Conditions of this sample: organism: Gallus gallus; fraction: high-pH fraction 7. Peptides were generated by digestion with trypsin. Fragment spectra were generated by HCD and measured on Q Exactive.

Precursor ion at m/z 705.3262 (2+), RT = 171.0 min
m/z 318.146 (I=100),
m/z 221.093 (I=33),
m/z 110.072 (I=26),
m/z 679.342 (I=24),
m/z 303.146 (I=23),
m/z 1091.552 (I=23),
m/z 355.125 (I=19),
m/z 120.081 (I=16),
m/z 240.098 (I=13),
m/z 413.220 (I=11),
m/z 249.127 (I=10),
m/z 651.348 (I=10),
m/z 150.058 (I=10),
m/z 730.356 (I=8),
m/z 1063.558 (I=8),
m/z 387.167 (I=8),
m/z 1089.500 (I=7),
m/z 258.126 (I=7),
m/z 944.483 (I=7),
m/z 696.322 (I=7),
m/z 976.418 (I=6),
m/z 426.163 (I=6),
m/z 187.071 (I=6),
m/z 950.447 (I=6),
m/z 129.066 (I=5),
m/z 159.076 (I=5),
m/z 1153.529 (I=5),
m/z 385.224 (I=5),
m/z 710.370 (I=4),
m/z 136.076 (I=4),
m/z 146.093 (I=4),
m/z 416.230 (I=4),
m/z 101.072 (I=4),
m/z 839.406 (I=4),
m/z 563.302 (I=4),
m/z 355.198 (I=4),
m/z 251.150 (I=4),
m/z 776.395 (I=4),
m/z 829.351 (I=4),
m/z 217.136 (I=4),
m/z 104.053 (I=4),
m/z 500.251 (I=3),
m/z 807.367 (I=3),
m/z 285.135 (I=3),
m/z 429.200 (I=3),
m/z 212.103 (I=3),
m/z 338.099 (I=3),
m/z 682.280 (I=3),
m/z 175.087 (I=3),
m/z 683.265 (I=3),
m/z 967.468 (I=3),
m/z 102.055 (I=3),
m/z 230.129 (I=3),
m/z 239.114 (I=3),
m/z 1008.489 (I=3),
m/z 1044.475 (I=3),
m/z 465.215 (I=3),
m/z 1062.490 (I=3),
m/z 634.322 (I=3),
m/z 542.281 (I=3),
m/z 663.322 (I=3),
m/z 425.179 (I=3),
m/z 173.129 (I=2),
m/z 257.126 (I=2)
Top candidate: QQDAQEFFLHF
P(correct): 99%
Mods: none; Precursor error: -2.4 ppm; Bond coverage: 7 of 10; From protein: Ubiquitin carboxyl-terminal hydrolase (USP5, A0A8V0ZUX9); Location: 430-440; Measured neutral mass: 1408.638 Da; Residues the ladder does not order: D3-A4, H10-F11
Ion assignments: a1 at 101.072 | Imm-E at 102.055 | Imm-H at 110.072 | Imm-F at 120.081 | b2-H2O at 239.114 | b2-NH3 at 240.098 | b2 at 257.126 | y2-H2O at 285.135 | y2 at 303.146 | b3-NH3 at 355.125 | y3 at 416.230 | b4-H2O at 425.179 | b4-NH3 at 426.163 | y4 at 563.302 | b6-H2O at 682.280 | b6-NH3 at 683.265 | p-H2O^2+ at 696.322 | y5 at 710.370 | b7-H2O at 829.351 | y6 at 839.406 | y7-NH3 at 950.447 | y7 at 967.468 | b8-H2O at 976.418 | b9-H2O at 1089.500 | y9 at 1153.529